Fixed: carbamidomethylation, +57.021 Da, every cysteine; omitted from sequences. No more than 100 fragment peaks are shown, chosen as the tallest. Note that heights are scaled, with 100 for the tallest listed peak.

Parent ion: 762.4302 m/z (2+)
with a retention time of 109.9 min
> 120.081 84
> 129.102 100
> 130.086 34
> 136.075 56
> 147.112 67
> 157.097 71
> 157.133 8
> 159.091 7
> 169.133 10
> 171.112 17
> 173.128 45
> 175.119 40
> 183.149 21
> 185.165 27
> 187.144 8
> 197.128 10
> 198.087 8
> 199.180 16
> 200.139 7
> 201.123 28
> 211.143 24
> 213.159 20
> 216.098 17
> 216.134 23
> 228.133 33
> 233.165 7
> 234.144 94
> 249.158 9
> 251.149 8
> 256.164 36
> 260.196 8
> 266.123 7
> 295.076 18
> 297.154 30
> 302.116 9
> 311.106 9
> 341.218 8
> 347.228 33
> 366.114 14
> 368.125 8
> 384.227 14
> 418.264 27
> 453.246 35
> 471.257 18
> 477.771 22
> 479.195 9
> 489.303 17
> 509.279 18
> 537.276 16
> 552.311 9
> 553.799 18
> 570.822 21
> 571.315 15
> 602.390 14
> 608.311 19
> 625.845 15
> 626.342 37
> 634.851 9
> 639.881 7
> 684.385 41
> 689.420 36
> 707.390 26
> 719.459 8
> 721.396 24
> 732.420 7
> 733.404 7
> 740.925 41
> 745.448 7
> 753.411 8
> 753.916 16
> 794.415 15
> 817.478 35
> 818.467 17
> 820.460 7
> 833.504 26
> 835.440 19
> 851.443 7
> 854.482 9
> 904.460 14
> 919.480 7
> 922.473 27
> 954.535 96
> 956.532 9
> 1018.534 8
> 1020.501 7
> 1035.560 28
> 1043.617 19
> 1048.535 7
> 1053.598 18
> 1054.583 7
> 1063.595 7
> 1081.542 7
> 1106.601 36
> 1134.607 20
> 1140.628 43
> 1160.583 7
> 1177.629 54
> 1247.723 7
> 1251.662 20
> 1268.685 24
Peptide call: [Carbamyl]-LVQSVHQSLAALSK
Reliability: 0.99
Mods: carbamylation on the N-terminus | Chemical formula: C66H114N20O21 | Calculated mass: 1522.8467 Da | Intensity explained: 63% | Cleavages seen: 13 of 13 | Order not fixed by the main ion series: none
Annotated peaks:
| m/z | ion |
|---|---|
| 129.102 | a1 |
| 954.535 | y9 |
| 234.144 | y2 |
| 157.097 | b1 |
| 147.112 | y1 |
| 1177.629 | b11 |
| 173.128 | int(SL-28) |
| 1140.628 | y11 |
| 684.385 | y13^2 |
| 626.342 | y12-17^2 |
| 256.164 | b2 |
| 689.420 | y7 |
| 1106.601 | b10 |
| 817.478 | y8 |
| 453.246 | b4-18 |
| 130.086 | y1-17 |
| 347.228 | y3 |
| 228.133 | int(VQ) |
| 1035.560 | b9 |
| 201.123 | int(SL) |
| 418.264 | y4 |
| 922.473 | b8 |
| 707.390 | b6 |
| 1268.685 | y12 |
| 216.134 | y2-18 |
| 477.771 | y9^2 |
| 570.822 | y11^2 |
| 1251.662 | y12-17 |
| 835.440 | b7 |
| 553.799 | b10^2 |
| 1053.598 | y10 |
| 471.257 | b4 |
| 509.279 | b9-18^2 |
| 216.098 | int(QS) |
| 489.303 | y5 |
| 753.916 | precursor-17^2 |
| 625.845 | y12-18^2 |
| 904.460 | b8-18 |
| 384.227 | b3 |
| 602.390 | y6 |
| 634.851 | y12^2 |
| 552.311 | b5-18 |
| 198.087 | int(QS-18) |
| 1018.534 | b9-17 |
| 266.123 | int(HQ) |
| 200.139 | int(VQ-28) |

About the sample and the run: The biological source of the sample is Homo sapiens. Recorded for this sample: run type: fraction series; strain: HEK293; material: cells; dose: 1 mg peptide; fraction: 06. The proteins were cleaved with trypsin. Fragmentation = HCD.